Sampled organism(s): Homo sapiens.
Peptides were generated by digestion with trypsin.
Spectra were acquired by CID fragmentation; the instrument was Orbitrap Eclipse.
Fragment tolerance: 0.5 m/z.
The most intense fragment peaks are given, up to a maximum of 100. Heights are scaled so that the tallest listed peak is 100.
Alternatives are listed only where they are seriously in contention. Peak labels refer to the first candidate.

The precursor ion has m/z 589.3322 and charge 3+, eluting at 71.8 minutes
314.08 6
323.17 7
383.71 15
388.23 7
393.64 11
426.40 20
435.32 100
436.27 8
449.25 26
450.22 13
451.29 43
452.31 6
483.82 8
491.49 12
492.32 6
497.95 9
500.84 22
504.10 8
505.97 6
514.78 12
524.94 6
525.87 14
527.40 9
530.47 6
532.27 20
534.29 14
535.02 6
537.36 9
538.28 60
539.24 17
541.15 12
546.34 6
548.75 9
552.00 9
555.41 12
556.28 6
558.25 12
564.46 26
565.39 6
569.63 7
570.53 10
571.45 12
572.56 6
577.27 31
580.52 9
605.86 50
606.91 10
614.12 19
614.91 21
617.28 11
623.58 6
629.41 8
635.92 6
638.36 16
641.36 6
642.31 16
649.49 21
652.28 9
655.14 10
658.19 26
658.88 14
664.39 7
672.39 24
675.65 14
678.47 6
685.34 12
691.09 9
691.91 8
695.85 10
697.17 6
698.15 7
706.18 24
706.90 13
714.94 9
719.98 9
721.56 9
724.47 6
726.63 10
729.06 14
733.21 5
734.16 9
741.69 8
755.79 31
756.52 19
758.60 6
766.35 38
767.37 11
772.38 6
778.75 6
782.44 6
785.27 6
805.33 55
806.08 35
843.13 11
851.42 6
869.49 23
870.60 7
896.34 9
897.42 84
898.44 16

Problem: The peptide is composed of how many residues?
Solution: Its length is 10 residues.

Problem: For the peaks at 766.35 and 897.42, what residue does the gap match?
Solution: The spacing of 131.07 matches methionine (M), whose residue mass is 131.04.

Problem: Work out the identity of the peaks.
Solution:
ion	m/z
y1 +K(+304.21)	451.29
y2 +S	538.28
y3 +F	685.34
y4 +S	772.38
y5 +P	869.49
y5^2+	435.32
y6^2+ +M	500.84
b3 +(+304.21)-YGI	638.36
b4 +Q	766.35
b5 +M	897.42
b5^2+	449.25
b6^2+ +P	497.95
b8^2+ +SF	614.91
b8-H2O^2+	605.86
y1 isotope	452.31
y2 isotope	539.24
b4 isotope	767.37
y5 isotope	870.60
b5 isotope	898.44

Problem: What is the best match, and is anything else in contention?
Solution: (+304.21)-YGIQMPSFSK(+304.21), 99%

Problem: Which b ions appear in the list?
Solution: b3, b4, b5, b6 and b8.

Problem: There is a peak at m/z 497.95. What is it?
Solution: The signal at m/z 497.95 corresponds to b6^2+, namely the first 6 residues (YGIQMP), charge 2+.

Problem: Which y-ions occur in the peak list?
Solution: y1, y2, y3, y4, y5 and y6.